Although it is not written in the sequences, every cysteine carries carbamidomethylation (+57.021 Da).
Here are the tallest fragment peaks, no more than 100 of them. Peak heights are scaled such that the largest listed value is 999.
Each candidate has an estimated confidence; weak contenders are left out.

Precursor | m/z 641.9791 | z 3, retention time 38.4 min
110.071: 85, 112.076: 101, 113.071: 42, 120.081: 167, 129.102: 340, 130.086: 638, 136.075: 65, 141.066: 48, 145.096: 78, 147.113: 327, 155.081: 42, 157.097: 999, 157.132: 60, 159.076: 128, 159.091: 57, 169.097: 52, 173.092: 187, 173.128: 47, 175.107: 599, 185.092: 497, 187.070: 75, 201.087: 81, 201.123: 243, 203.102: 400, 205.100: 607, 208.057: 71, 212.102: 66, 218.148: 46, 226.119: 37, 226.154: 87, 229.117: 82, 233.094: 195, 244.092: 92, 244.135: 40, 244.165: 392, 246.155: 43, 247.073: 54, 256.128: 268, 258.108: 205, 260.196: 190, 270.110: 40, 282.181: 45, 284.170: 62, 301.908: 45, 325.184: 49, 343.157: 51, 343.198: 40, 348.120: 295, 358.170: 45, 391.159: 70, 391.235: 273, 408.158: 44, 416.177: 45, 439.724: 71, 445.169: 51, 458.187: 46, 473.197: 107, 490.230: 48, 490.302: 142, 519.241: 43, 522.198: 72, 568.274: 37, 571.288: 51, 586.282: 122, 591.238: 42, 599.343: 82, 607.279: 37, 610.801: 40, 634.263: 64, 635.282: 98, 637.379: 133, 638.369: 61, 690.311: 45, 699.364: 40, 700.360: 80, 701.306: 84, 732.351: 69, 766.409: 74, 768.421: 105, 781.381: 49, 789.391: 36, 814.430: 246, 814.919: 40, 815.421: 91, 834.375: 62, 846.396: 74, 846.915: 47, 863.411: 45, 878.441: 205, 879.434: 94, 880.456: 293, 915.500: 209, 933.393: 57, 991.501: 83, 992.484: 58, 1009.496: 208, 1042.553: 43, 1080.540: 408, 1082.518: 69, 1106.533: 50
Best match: TMDIGGDKDLPYM(+15.99)NLPK
Assignment confidence: confident
PTMs: oxidation on M13; Cleavages seen: 8 of 16; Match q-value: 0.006; Observed mass: 1922.915 Da; Residues whose order the peaks leave open: T1-M2, G5-D9, Y12-L15
Peak assignments: y1 (147.113), y2 (244.165), y6 (781.381), y7 (878.441), y7++ (439.724), y13++ (732.351), b2 (233.094), b3 (348.120), b9 (933.393), y1-H2O (129.102), y1-NH3 (130.086), y2-H2O (226.154), y9-CH4SO (1042.553), y13-CH4SO++ (700.360), a2 (205.100), internal-NLP (325.184), internal-DIGG (343.157), internal-GGDK (358.170), internal-PYM(+15.99) (408.158), internal-GDKD (416.177), internal-PYM(+15.99)N (522.198), internal-PYM(+15.99)NL (635.282), Imm-Y (136.075)

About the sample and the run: Enzymatic digestion was performed using trypsin. Fragment spectra were generated by HCD and measured on Q Exactive.